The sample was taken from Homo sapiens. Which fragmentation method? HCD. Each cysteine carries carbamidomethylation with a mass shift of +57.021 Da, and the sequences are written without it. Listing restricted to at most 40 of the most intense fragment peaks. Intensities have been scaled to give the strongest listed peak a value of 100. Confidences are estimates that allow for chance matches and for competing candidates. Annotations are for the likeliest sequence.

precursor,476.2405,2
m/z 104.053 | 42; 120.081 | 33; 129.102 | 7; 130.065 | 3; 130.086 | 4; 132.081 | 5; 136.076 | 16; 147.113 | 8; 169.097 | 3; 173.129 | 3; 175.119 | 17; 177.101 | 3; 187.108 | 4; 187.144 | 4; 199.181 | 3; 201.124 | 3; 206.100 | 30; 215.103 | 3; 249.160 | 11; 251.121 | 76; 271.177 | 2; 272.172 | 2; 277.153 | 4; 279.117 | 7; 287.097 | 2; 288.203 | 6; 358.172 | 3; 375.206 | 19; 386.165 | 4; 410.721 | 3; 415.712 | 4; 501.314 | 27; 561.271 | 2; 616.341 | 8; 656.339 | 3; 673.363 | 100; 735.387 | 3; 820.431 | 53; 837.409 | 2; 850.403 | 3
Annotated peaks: 175.119 = y_1; 288.203 = y_2; 501.314 = y_4; 616.341 = y_5; 673.363 = y_6; 820.431 = y_7; 410.721 = y_7++; 279.117 = b_2; 271.177 = y_2-NH3; 656.339 = y_6-NH3; 251.121 = a_2; 287.097 = int(GDN); 386.165 = int(GDNV); 104.053 = imm(M); 120.081 = imm(F)
Assignment: MFGDNVLR (near certain)
PTMs: none
Share of listed intensity explained: 72%
Bond coverage: 6 of 7
Protein's organism: Homo sapiens